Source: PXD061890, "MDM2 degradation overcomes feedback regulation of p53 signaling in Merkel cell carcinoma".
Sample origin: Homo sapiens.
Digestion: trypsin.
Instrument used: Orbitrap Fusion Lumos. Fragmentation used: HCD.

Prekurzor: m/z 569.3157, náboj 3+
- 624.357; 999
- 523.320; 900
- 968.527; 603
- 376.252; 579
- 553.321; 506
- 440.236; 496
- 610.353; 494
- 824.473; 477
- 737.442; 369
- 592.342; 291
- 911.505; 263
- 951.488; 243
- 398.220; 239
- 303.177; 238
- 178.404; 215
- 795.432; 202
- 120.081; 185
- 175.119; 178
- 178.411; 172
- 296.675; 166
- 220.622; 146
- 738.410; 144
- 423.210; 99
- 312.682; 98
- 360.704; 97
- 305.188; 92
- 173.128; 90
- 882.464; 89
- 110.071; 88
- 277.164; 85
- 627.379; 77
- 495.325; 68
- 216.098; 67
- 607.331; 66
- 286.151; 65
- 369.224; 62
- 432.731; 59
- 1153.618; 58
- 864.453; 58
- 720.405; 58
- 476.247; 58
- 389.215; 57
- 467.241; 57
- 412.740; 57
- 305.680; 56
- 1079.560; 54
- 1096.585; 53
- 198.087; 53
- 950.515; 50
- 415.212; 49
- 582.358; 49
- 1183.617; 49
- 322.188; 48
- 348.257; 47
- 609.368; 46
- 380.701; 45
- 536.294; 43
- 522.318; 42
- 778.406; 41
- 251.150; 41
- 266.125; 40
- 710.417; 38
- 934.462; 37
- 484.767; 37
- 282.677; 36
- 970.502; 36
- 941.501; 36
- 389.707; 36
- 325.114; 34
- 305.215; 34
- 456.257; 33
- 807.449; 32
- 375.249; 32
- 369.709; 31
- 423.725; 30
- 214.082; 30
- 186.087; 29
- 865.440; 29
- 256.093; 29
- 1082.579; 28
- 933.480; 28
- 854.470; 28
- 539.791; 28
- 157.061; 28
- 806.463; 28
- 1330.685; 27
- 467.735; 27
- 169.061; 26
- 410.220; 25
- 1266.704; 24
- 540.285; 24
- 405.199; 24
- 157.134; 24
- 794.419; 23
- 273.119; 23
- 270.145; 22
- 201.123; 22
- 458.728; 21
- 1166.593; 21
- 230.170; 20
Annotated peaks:
- y1 +R, 175.12
- y2 +Q, 303.18
- y3 +H, 440.24
- y3²⁺, 220.62
- y4 +L, 553.32
- y4²⁺, 277.16
- y5 +A, 624.36
- y5²⁺, 312.68
- y6 +L, 737.44
- y6²⁺, 369.22
- y7 +S, 824.47
- y7²⁺, 412.74
- y8 +S, 911.51
- y8²⁺, 456.26
- y9 +G, 968.53
- y9²⁺, 484.77
- y10 +Q, 1096.59
- y11 +S, 1183.62
- y12 +F, 1330.69
- b1 +(tmtpro)-A, 376.25
- b2 +F, 523.32
- b3 +S, 610.35
- b4 +Q, 738.41
- b5 +G, 795.43
- b6 +S, 882.46
- b8 +SL, 1082.58
- b9 +A, 1153.62
- b10 +L, 1266.70
- y2-NH3, 286.15
- y3-NH3, 423.21
- y4-NH3, 536.29
- y5-NH3, 607.33
- y7-H2O, 806.46
- y7-NH3, 807.45
- y9-H2O, 950.52
- y10-NH3, 1079.56
- y10-H2O²⁺, 539.79
- y10-NH3²⁺, 540.29
- y11-NH3, 1166.59
- b3-H2O, 592.34
- b4-H2O, 720.41
- b5-NH3, 778.41
- b6-H2O, 864.45
- b6-NH3, 865.44
- b7-H2O, 951.49
- a1, 348.26
- a2, 495.33
- a3, 582.36
- a4, 710.42
- a6, 854.47
- int SL-CO, 173.13
- int QG, 186.09
- int SQ-H2O, 198.09
- int SL, 201.12
- int SQ, 216.10
- int LH, 251.15
- int HQ, 266.13
- int SQG, 273.12
- int ALH, 322.19
- immonium H, 110.07
- immonium F, 120.08
- intact tag, 305.22
Matches:
* (tmtpro)-AFSQGSSLALHQR | 99%
PTMs: a TMTpro tag on the N-terminus; Calculated monoisotopic mass: 1704.9232 Da; Explained intensity: 81%; Protein's organism: Homo sapiens; Observed mass: 1704.925 Da; Order not fixed by the main ion series: none